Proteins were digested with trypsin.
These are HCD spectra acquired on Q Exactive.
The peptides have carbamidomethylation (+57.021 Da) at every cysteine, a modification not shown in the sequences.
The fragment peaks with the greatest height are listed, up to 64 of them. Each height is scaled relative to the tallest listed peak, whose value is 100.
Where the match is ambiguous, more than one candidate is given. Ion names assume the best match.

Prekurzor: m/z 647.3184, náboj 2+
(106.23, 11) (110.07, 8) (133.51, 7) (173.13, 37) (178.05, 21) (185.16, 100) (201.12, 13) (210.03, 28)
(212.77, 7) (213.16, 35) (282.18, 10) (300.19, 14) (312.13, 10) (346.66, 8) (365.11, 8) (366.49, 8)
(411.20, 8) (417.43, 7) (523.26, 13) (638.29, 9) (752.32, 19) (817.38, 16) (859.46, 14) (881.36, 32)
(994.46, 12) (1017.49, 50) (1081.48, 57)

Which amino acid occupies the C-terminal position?
K = lysine.

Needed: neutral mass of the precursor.
The neutral mass is 1292.622 Da, from (m/z − 1.00728) × 2.

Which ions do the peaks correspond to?
- 523.26: y4+
- 638.29: y5+ +D
- 752.32: y6+ +N
- 881.36: y7+ +E
- 994.46: y8+ +I
- 1081.48: y9+ +S
- 213.16: b2+ +LV
- 300.19: b3+ +S
- 1017.49: y9-CH4SO+
- 282.18: b3-H2O+
- 185.16: a2+
- 173.13: internal SI-CO
- 201.12: internal SI

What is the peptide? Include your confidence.
LVSIENDM[Oxidation]QTK - 99%

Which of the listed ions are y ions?
y4, y5, y6, y7, y8 and y9.

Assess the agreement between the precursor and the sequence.
The theoretical m/z is 647.3214, which gives an error of -4.6 ppm.